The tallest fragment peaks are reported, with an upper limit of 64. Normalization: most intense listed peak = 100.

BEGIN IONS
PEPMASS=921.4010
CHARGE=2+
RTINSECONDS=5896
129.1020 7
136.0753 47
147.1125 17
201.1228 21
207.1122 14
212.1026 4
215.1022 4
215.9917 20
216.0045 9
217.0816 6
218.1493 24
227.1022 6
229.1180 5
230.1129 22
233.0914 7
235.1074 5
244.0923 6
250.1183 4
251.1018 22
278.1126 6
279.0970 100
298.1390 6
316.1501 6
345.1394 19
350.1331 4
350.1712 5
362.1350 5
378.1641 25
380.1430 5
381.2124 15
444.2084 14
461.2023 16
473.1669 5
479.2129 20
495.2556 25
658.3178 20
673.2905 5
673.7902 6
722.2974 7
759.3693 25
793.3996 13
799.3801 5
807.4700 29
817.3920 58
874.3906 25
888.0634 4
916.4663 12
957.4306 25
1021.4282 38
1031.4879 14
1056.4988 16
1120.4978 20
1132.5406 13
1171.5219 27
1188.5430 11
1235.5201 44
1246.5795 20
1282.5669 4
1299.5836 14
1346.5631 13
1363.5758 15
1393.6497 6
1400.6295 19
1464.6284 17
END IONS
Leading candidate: YDVSQEVM[Oxidation]DTYNYAK (prob. 0.99)
Calculated monoisotopic mass: 1840.7825 Da | Precursor error: +2.7 ppm | Matched intensity: 58% | Precursor neutral mass: 1840.787 Da
Peak assignments: y1 at 147.1125 | y2 at 218.1493 | y3 at 381.2124 | y4 at 495.2556 | y5 at 658.3178 | y6 at 759.3693 | y7 at 874.3906 | y8 at 1021.4282 | y9 at 1120.4978 | y12 at 1464.6284 | b2 at 279.0970 | b3 at 378.1641 | b6 at 722.2974 | y1-H2O at 129.1020 | y2-NH3 at 201.1228 | y8-CH4SO at 957.4306 | y9-CH4SO at 1056.4988 | y12-CH4SO at 1400.6295 | a2 at 251.1018 | a3 at 350.1712 | YA-CO internal at 207.1122 | DV internal at 215.1022 | DT internal at 217.0816 | EV internal at 229.1180 | YA internal at 235.1074 | YN-CO internal at 250.1183 | YN internal at 278.1126 | SQE internal at 345.1394 | VM[Oxidation]D internal at 362.1350 | DTY internal at 380.1430 | VSQE internal at 444.2084 | immonium Y at 136.0753

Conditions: Experimental condition: organism: microbial mat metagenome (Epsilon- and Gammaproteobacteria); material: filamentous microbial biofilm; setting: shallow-water marine gas vent, about 3 m depth; extract: total protein, Laemmli buffer and urea, in-gel trypsin digest; method: label-free nanoLC-MS/MS, C18, Q Exactive HF, data-dependent acquisition. Protease: trypsin.